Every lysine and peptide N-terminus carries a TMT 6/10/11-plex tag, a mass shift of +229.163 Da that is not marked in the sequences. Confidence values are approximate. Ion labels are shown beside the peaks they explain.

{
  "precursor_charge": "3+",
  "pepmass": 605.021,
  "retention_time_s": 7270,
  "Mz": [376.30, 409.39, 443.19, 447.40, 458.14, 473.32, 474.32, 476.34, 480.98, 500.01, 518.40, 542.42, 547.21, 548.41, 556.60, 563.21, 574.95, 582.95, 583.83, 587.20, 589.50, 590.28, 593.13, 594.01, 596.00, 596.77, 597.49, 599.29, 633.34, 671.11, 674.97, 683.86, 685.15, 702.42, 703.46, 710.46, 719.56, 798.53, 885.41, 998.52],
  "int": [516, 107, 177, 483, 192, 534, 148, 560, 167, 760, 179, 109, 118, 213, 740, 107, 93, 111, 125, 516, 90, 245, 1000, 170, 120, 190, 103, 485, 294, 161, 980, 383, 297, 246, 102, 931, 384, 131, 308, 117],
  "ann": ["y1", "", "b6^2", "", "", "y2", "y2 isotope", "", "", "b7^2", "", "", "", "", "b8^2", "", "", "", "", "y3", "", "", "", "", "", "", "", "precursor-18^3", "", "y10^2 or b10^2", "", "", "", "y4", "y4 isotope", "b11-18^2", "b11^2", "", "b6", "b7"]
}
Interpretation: QDIGEILIDNPK
Match confidence: confident
Mods: only the fixed ones | Molecular formula: C75[13C]8H139N17[15N]2O25 | Theoretical neutral mass: 1812.0399 Da | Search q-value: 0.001 | Order not fixed by the main ion series: Q1-I6

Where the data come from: Proteolysis was carried out with trypsin. Instrument: Orbitrap Fusion Lumos, CID. Fragment tolerance: 0.5 m/z.